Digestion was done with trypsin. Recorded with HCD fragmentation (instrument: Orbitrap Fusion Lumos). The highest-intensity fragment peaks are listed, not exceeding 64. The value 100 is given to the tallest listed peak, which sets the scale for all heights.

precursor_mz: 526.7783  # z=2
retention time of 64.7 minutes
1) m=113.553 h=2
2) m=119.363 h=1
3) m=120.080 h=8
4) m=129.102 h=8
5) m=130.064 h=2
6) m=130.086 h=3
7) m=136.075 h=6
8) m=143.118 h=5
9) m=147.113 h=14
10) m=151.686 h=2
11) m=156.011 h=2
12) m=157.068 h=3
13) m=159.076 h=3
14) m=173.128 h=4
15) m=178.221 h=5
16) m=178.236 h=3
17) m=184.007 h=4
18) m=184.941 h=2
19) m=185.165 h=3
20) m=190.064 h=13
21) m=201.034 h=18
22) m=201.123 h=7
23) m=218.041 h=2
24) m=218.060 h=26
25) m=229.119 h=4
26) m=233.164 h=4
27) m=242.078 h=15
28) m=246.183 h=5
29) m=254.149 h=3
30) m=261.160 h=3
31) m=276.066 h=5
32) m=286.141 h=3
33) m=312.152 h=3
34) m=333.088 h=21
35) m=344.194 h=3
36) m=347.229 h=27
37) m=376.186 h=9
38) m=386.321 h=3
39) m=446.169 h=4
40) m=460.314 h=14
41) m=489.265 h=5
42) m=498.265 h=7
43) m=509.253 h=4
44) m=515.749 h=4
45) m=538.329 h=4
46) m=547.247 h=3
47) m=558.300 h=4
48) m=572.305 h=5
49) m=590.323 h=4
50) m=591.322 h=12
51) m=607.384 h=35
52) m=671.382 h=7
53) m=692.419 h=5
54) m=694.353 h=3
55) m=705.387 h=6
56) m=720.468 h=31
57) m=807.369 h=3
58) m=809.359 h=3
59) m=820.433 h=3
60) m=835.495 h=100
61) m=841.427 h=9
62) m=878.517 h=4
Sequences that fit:
1) GC(cam)DLFITVK | 99%
Bond coverage: 8 of 8 | Observed mass: 1051.542 Da | Order not fixed by the main ion series: none
Annotated peaks:
ion	m/z
immonium F	120.08
y1-H2O	129.10
y1-NH3	130.09
y1	147.11
internal TV-CO	173.13
a2	190.06
internal TV	201.12
b2	218.06
internal DL	229.12
internal LF-CO	233.16
y2	246.18
internal LF	261.16
internal C(cam)D	276.07
b3	333.09
y3	347.23
internal DLF	376.19
b4	446.17
y4	460.31
y8-H2O++	489.27
y8++	498.27
y5	607.38
y6	720.47
b7	807.37
y7	835.50